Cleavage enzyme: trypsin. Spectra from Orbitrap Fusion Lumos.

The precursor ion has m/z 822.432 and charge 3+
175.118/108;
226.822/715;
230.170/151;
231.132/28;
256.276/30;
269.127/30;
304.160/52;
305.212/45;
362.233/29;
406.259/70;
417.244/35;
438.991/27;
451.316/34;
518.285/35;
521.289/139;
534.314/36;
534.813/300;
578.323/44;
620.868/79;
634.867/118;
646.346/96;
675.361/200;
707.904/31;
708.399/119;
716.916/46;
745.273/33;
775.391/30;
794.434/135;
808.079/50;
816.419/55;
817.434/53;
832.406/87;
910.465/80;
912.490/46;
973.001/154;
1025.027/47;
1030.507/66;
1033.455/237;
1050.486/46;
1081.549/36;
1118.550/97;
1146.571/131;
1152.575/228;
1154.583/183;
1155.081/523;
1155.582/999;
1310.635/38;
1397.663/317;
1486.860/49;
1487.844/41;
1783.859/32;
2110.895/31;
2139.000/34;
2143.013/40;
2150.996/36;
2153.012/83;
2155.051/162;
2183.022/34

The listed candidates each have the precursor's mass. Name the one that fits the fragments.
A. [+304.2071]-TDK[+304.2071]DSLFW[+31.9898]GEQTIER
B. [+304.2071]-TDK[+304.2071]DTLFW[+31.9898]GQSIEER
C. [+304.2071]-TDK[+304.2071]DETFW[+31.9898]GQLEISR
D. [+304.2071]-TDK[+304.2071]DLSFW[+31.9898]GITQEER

A, which is [+304.2071]-TDK[+304.2071]DSLFW[+31.9898]GEQTIER. Tally of matched b and y ions: 22 for A, 9 for B, 7 for C and 15 for D.

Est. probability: 90%
Ion assignments:
175.12: y1
304.16: y2
305.21: whole tag
406.26: b1
417.24: y3
518.29: y4
521.29: b2
534.81: b4(2+)
578.32: b5(2+)
634.87: b6(2+)
646.35: y5
708.40: b7(2+)
775.39: y6
816.42: precursor-H2O(3+)
817.43: b8(2+)
832.41: y7
910.47: b10(2+)
973.00: y13(2+)
1025.03: b12(2+)
1030.51: y14(2+)
1033.46: y8-NH3
1050.49: y8
1081.55: b13(2+)
1310.64: y10
1397.66: y11